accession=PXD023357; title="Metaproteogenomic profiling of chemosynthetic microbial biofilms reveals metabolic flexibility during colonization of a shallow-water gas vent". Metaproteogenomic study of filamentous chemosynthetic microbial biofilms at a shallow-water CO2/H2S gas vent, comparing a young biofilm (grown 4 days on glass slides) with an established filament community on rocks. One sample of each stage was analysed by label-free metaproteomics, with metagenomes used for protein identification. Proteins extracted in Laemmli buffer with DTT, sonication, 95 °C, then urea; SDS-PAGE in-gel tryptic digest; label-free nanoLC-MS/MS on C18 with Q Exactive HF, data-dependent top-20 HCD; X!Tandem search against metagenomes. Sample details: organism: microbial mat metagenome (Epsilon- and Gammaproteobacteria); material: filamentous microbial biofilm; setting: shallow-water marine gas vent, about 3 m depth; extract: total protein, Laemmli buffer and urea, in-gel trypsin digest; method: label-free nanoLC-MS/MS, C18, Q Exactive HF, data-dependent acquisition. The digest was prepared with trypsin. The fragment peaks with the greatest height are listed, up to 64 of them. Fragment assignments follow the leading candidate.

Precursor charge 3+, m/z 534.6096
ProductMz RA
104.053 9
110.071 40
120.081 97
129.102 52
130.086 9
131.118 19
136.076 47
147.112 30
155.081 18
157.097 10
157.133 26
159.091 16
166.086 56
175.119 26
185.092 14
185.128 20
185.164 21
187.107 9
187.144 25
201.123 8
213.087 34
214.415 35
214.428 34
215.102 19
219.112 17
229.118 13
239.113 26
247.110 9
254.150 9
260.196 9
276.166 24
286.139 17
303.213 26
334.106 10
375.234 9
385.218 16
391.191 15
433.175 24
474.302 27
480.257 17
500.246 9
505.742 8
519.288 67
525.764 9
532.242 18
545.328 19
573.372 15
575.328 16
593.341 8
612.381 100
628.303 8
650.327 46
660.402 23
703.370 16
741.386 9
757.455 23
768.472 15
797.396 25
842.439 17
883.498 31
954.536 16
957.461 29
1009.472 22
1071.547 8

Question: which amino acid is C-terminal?
Lysine, symbol K.

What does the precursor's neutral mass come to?
1600.807 Da; that is (m/z − 1.00728) times 3.

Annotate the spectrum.
147.112,y1
303.213,y2
519.288,y4
650.327,y5
797.396,y6
1009.472,y8
480.257,b4
593.341,b5
129.102,y1-H2O
130.086,y1-NH3
575.328,b5-H2O
104.053,M immonium
110.071,H immonium
120.081,F immonium

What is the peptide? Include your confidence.
LQHTLPDFMTDRK, very high